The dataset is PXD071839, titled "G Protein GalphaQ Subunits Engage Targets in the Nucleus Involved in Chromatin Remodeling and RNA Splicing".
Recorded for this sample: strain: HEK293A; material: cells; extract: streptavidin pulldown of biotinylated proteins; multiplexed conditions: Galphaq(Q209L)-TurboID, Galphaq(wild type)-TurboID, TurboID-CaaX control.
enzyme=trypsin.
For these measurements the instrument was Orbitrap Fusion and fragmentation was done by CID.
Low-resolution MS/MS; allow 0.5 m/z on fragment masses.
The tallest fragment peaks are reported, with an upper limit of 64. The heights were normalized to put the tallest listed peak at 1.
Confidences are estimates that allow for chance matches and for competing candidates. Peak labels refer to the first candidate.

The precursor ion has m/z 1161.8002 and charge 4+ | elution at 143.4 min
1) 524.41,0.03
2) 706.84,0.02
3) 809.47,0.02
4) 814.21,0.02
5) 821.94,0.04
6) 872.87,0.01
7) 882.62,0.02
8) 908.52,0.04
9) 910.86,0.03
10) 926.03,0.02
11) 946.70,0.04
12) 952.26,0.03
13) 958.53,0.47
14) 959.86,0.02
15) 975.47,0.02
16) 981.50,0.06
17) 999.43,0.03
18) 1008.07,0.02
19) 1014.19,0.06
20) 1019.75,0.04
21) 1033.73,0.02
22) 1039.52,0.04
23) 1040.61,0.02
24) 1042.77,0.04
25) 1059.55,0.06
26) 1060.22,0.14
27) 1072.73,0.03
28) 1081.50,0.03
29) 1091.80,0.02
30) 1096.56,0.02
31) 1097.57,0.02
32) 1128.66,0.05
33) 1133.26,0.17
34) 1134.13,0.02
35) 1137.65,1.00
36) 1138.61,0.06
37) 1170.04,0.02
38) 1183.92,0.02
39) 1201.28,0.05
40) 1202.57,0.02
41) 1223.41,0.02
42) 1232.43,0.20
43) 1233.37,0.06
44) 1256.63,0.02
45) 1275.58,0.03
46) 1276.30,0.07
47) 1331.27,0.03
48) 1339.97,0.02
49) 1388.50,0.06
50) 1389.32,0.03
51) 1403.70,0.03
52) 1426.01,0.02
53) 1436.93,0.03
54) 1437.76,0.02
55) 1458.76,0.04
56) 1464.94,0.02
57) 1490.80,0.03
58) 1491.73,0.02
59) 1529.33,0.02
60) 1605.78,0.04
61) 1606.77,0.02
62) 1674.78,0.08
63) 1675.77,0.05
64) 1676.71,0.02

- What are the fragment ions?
  524.41 (y6++); 946.70 (y14++); 1059.55 (y16++); 1133.26 (y17++); 1232.43 (y19++); 1275.58 (y20++); 1388.50 (y22++); 1436.93 (y23++); 958.53 (y23+++); 809.47 (b4); 908.52 (b5); 1039.52 (b6); 1096.56 (b7); 1256.63 (b8); 1490.80 (b10); 1605.78 (b11); 1674.78 (b12-H3PO4); 1137.65 (p-H3PO4++++); 1040.61 (b6 isotope); 1491.73 (b10 isotope); 1606.77 (b11 isotope); 1675.77 (b12-H3PO4 isotope)

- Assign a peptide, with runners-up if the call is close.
  1) [+304.2071]-IFDEVMGC[+57.0215]FSDS[+79.9663]PPQSPTFPEAGHTSLYDEDK[+304.2071]VPR (85%)
2) [+304.2071]-IFDEVMGC[+57.0215]FSDSPPQS[+79.9663]PTFPEAGHTSLYDEDK[+304.2071]VPR (10%)

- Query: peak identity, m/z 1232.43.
  m/z 1232.43 is assigned as y19++, that is, the last 19 residues (PTFPEAGHTSLYDEDKVPR), charge 2+.

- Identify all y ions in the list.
  y6, y14, y16, y17, y19, y20, y22 and y23.

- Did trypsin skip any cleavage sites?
  1 altogether: after K32.

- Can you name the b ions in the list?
  b4, b5, b6, b7, b8, b10 and b11.